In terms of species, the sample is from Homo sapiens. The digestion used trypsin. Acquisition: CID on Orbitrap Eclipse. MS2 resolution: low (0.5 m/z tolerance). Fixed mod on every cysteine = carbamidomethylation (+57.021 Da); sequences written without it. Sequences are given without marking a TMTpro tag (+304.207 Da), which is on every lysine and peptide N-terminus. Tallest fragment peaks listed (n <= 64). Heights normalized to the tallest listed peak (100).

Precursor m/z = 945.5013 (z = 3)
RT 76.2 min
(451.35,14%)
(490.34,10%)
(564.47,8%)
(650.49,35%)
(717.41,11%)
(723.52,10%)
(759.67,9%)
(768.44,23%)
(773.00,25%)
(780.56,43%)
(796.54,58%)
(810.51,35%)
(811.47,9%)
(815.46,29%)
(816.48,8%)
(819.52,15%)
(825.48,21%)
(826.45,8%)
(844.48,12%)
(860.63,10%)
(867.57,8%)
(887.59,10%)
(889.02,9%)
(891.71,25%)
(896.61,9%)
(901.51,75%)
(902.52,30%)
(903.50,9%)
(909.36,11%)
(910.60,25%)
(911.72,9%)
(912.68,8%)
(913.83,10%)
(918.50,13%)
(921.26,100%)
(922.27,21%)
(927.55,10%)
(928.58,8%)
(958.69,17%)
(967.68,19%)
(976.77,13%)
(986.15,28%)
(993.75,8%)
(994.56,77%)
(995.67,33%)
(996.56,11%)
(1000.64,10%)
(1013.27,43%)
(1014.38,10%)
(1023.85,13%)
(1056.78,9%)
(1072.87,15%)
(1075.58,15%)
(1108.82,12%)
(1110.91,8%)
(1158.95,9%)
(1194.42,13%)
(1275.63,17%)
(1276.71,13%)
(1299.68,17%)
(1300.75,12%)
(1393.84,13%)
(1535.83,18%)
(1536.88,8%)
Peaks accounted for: 844.48 -> y8, 901.51 -> y9 +G, 451.35 -> y9^2+, 1000.64 -> y10 +V, 1299.68 -> y13 +PTT, 650.49 -> y13^2+, 780.56 -> y15^2+ +PY, 921.26 -> y18^2+ +PPS, 1013.27 -> y20^2+ +PS, 1056.78 -> y21^2+ +S, 723.52 -> b4, 810.51 -> b5 +S, 994.56 -> b7 +PS, 1275.63 -> b10 +PPS, 1535.83 -> b12 +PY, 768.44 -> b12^2+, 867.57 -> b14^2+ +PT, 967.68 -> b16^2+ +TV, 1158.95 -> b20^2+, 958.69 -> b16-18^2+, 811.47 -> b5 iso1, 902.52 -> y9 iso1, 995.67 -> b7 iso1, 1276.71 -> b10 iso1, 1300.75 -> y13 iso1, 1536.88 -> b12 iso1
What it could be:
1. LASFSPSPPSPYPTTVGPVESSGLR	high, 90%
Chemical formula: C122[13C]7H201N29[15N]2O40
Calculated mass: 2833.4823 Da
Precursor mass error: -0.1 ppm
Share of listed intensity explained: 56%
Backbone bonds with an ion: 10 of 24
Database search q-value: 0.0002
Source protein: Transmembrane protein 209 (TMEM209, Q96SK2)
Residues: 192-216
Organism: Homo sapiens
Measured neutral mass: 2833.482 Da
Order taken from the database: L1-F4, P6-S7, P8-S10, P11-Y12, P13-T14, P18-E20, S21-R25